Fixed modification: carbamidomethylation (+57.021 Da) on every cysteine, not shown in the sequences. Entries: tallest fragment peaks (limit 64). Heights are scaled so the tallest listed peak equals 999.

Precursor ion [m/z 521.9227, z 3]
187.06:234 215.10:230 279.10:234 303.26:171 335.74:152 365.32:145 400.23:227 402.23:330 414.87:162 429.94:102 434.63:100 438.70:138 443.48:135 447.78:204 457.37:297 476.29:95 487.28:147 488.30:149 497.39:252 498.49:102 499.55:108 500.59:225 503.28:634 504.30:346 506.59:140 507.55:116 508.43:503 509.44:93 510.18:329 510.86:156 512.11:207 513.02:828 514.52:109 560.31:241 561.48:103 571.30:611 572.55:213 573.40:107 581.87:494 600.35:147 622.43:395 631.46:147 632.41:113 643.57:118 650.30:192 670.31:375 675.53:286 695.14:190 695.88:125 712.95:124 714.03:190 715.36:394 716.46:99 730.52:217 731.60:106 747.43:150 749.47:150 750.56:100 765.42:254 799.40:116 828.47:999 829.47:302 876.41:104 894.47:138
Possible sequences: {"HNYGVVES[Formyl]FTVQR": "highly likely, 90%"}
Modified residues: formylation on S8
Chemical formula: C69H102N20O22
Monoisotopic mass: 1562.7478 Da
Precursor mass error: -0.9 ppm
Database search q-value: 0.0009
Protein match: HLA class II histocompatibility antigen, DRB1 beta chain (HLA-DRB1, P01911)
Location: 110-122
Species: Homo sapiens
Residues whose order the peaks leave open: N2-V5, Q12-R13
Explained peaks: 303.26 y2 | 335.74 b6(2+) | 400.23 b7(2+) | 402.23 y3 | 447.78 y7(2+) | 497.39 y8(2+) | 503.28 y4 | 571.30 b5 | 581.87 b10(2+) | 622.43 b11-H2O(2+) | 631.46 b11(2+) | 650.30 y5 | 670.31 b6 | 714.03 y12(2+) | 765.42 y6 | 799.40 b7 | 894.47 y7

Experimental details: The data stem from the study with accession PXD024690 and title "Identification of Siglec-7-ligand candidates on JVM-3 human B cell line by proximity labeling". Biological source: Homo sapiens. Siglec-7-Fc/anti-FLAG-HRP proximity biotin-tyramide labeling of JVM-3 cells; streptavidin pull-down, short SDS-PAGE, in-gel trypsin digestion; LC-MS/MS on Orbitrap Elite. Experimental condition: strain: JVM-3; material: cells; treatment: Siglec-7-Fc bait; extract: streptavidin pull-down of proximity-biotinylated proteins. Digested with trypsin. The peptide ions were fragmented by CID; the mass spectrometer was LTQ Orbitrap Elite. MS2 resolution: low (0.5 m/z tolerance).